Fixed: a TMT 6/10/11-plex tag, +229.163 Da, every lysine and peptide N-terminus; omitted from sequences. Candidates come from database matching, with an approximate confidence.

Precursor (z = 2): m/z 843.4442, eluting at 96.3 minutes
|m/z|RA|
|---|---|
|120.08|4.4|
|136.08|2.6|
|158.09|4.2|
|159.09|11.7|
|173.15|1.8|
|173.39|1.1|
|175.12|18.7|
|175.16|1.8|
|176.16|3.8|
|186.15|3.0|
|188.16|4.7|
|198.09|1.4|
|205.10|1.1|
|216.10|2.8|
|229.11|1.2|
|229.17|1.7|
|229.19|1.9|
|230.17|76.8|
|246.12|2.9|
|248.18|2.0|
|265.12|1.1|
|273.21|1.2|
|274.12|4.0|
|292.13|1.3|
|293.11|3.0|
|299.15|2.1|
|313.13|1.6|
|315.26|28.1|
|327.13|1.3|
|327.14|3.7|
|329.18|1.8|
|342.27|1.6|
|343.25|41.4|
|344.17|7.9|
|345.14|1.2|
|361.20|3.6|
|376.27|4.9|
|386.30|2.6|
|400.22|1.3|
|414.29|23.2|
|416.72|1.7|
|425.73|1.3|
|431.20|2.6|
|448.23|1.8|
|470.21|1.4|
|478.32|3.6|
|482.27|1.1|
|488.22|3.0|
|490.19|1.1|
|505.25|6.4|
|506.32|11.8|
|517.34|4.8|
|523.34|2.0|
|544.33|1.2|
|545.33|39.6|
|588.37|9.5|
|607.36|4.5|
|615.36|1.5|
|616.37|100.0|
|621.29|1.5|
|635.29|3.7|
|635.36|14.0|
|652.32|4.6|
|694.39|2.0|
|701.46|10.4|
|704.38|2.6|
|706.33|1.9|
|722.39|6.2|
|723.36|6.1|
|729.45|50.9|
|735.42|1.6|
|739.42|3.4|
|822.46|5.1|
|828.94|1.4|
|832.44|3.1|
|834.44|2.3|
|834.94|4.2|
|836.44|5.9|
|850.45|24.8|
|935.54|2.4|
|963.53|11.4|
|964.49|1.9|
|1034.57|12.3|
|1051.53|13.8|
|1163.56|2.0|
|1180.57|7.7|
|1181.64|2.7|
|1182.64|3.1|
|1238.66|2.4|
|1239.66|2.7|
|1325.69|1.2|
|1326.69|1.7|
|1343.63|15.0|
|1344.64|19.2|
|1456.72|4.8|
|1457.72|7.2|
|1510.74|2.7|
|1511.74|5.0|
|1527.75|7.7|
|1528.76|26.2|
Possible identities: {"LYESQLAFGSWR": 0.99}
Formula: C76[13C]4H117N18[15N]O21 | Calculated monoisotopic mass: 1684.8776 Da | Intensity explained: 54% | Precursor neutral mass: 1684.874 Da
Labelled peaks: 120.08 = immonium F | 136.08 = immonium Y | 158.09 = y1-NH3+ | 159.09 = immonium W | 175.12 = y1+ | 230.17 = cleaved tag | 274.12 = int. FGS-H2O | 292.13 = int. FGS | 315.26 = a1+ | 327.13 = int. ESQ-H2O | 329.18 = int. SQL | 343.25 = b1+ | 344.17 = y2-NH3+ | 345.14 = int. ESQ | 361.20 = y2+ | 400.22 = int. SQLA | 431.20 = y3-NH3+ | 448.23 = y3+ | 478.32 = a2+ | 488.22 = y4-NH3+ | 505.25 = y4+ | 506.32 = b2+ | 607.36 = a3+ | 635.29 = y5-NH3+ | 635.36 = b3+ | 652.32 = y5+ | 694.39 = a4+ | 704.38 = b4-H2O+ | 706.33 = y6-NH3+ | 722.39 = b4+ | 723.36 = y6+ | 822.46 = a5+ | 832.44 = b5-H2O+ | 834.44 = parent-H2O++ | 834.94 = parent-H2O++ isotope | 836.44 = y7+ | 850.45 = b5+ | 935.54 = a6+ | 963.53 = b6+ | 964.49 = y8+ | 1034.57 = b7+ | 1051.53 = y9+ | 1180.57 = y10+ | 1181.64 = b8+ | 1182.64 = b8+ isotope | 1238.66 = b9+ | 1239.66 = b9+ isotope | 1325.69 = b10+ | 1326.69 = b10+ isotope | 1343.63 = y11+ | 1344.64 = y11+ isotope

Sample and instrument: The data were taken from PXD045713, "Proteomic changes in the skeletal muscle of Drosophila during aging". Taxonomy: Drosophila melanogaster. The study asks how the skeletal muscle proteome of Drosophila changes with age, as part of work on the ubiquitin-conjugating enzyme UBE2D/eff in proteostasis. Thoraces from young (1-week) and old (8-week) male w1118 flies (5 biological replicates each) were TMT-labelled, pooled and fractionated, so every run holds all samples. The sample: run type: fraction series; strain: w1118; material: thorax (skeletal muscle), male; mixed conditions: age 1 week and 8 weeks; fraction: 4. Protein digestion was performed with trypsin. Measured on Orbitrap Fusion (HCD).